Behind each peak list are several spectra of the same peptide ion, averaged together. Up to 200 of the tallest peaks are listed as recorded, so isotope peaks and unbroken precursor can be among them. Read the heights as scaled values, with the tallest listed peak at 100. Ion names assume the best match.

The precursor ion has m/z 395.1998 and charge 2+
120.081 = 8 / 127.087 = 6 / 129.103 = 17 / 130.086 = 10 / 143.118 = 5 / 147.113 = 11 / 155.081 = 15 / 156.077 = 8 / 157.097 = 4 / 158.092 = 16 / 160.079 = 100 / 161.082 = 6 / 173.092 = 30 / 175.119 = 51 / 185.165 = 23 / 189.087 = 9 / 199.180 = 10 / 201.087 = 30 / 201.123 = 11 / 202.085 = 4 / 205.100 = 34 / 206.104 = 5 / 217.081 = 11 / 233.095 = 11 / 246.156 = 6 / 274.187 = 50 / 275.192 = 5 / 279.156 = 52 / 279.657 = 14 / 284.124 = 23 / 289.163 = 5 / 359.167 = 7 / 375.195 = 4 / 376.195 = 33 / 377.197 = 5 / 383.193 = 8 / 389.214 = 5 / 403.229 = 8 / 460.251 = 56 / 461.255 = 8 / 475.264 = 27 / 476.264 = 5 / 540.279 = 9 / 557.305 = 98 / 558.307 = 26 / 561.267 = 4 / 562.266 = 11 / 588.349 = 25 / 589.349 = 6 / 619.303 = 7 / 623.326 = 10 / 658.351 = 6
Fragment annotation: 175.119 (y1 +R), 274.187 (y2 +V), 403.229 (y3 +E), 460.251 (y4 +G), 557.305 (y5 +P), 279.156 (y5^2), 658.351 (y6 +T), 233.095 (b2 +MT), 158.092 (y1-17), 540.279 (y5-17), 205.100 (a2), 127.087 (internal PG-28), 155.081 (internal PG), 284.124 (internal PGE), 383.193 (internal PGEV), 206.104 (a2 iso1), 275.192 (y2 iso1), 279.657 (y5^2 iso1), 461.255 (y4 iso1), 558.307 (y5 iso1)
Shortlist:
  MTPGEVR (confident)
Modified residues: none; Share of listed intensity explained: 52%; Backbone bonds with an ion: 6 of 6; Source protein: Probable protein kinase UbiB (ubiB, P0A6A0); Position in protein: 1-7; Organism: Escherichia coli; Order not shown by the fragments: none

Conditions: Sampled organism(s): Escherichia coli. Frag. method: HCD.